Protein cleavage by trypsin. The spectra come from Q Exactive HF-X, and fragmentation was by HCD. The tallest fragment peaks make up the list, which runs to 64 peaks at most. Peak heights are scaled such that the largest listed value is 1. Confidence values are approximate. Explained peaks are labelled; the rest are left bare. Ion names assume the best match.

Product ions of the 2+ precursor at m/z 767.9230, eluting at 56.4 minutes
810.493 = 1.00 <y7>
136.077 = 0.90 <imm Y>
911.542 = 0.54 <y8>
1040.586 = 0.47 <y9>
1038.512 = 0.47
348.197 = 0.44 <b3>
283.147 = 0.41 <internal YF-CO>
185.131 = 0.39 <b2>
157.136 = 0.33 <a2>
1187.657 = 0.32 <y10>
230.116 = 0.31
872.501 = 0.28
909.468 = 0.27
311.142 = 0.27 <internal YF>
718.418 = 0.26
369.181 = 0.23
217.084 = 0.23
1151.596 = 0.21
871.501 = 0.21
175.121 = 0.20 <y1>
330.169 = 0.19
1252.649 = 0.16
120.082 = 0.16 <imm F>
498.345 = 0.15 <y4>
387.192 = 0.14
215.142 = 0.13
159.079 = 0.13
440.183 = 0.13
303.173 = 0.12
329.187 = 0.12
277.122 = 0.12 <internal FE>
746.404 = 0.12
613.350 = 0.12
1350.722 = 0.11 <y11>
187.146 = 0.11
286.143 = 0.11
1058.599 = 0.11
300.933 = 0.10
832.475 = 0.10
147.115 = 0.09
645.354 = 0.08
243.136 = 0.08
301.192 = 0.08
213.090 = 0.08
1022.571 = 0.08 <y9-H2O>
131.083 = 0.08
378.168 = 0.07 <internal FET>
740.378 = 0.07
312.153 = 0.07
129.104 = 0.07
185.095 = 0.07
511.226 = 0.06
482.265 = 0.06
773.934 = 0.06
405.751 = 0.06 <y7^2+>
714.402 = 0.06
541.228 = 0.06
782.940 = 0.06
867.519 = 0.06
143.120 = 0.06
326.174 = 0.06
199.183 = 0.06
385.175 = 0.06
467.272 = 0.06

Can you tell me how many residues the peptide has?
13 residues in total.

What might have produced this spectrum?
AIYFETPTNPLLR (confidence 0.90)

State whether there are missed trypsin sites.
Zero.

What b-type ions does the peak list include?
b2 and b3.

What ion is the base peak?
The ion at m/z 810.493 is y7, corresponding to the last 7 residues (PTNPLLR), charge 1+.

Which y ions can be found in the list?
y1, y4, y7, y8, y9, y10 and y11.